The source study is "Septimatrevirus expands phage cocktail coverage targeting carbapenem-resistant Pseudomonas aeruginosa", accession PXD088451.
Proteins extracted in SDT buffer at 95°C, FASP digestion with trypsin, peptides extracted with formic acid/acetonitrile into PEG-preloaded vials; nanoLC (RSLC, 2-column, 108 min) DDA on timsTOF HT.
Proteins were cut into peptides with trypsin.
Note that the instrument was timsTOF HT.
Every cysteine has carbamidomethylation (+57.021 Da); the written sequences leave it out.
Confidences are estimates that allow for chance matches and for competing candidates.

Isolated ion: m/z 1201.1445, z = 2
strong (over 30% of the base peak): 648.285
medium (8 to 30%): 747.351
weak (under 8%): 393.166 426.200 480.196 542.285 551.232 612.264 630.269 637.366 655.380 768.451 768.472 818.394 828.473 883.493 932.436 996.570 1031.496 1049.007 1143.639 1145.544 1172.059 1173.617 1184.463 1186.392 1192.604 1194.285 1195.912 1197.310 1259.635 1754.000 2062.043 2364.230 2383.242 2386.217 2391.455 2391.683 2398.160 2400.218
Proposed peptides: {"SAIAQALLDLFLNVNAVPASSTGE": "almost certain"}
Modifications: none | Intensity explained: 77% | Protein match: Uncharacterized protein (A0A6M4B9K2) | Protein positions: 357-380 | Precursor neutral mass: 2400.274 Da | Peptide ends: one end was not made by the enzyme | Residues the ladder does not order: S1-A6, S21-E24
Peak identities: y4 = 393.166; y5 = 480.196; b6 = 542.285; y6 = 551.232; y7-H2O = 630.269; b7-H2O = 637.366; y7 = 648.285; b7 = 655.380; y8 = 747.351; b8 = 768.451; y9 = 818.394; b9 = 883.493; y10 = 932.436; b10 = 996.570; y11 = 1031.496; b11 = 1143.639; y12 = 1145.544; precursor-NH3++ = 1192.604; b17 = 1754.000